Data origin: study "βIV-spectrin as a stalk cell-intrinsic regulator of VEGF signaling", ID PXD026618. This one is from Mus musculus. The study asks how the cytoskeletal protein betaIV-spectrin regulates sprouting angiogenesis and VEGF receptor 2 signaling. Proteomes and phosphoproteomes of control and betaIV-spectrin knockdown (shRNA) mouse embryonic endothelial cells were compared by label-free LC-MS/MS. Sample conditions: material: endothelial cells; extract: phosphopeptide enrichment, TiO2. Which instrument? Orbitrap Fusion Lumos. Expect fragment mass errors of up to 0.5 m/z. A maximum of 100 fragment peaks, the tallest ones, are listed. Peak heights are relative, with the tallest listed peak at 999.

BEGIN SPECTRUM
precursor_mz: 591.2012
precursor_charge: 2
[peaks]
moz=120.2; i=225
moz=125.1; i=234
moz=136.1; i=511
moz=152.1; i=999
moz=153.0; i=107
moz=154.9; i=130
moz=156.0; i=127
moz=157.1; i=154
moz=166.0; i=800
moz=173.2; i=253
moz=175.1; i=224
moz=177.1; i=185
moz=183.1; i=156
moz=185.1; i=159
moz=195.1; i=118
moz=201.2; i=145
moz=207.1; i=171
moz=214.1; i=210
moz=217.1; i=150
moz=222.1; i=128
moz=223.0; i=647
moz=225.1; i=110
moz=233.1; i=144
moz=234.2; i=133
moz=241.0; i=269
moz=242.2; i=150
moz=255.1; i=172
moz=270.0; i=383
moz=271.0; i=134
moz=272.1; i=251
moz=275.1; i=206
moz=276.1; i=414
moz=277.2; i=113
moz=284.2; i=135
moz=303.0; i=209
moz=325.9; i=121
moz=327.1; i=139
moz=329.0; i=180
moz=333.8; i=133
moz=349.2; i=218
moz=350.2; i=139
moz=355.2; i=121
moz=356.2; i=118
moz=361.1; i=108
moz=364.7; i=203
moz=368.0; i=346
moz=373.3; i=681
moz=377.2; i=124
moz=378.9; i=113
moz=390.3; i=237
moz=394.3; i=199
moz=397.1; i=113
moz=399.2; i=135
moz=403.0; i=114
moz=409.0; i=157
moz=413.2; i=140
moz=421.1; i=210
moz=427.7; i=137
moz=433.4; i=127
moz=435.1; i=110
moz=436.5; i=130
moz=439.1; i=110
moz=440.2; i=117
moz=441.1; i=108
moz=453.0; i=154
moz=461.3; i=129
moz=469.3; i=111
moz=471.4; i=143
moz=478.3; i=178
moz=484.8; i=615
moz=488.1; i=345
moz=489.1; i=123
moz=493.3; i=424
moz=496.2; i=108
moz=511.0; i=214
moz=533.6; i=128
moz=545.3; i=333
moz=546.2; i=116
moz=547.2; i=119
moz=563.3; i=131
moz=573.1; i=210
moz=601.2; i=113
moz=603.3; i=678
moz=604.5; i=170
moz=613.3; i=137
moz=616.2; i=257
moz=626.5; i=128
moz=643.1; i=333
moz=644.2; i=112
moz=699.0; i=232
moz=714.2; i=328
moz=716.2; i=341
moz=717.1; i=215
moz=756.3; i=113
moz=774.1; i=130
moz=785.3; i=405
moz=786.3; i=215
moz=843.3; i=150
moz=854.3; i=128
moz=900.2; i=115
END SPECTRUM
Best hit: S(+79.97)MS(+79.97)IDDTPR, confident
Mass error: +0.5 ppm; Share of listed intensity explained: 18%; Bonds covered: 6 of 8; From protein: Dedicator of cytokinesis protein 7 (Dock7, Q8R1A4); Position in protein: 180-188; Protein's organism: Mus musculus; Measured neutral mass: 1180.388 Da
Identified fragments: {"y1": 175.1, "y2": 272.1, "b3-98": 368.0, "y3": 373.3, "y4": 488.1, "y4 iso1": 489.1, "y5": 603.3, "y5 iso1": 604.5, "y6": 716.2, "y7-98": 785.3, "y7-98 iso1": 786.3}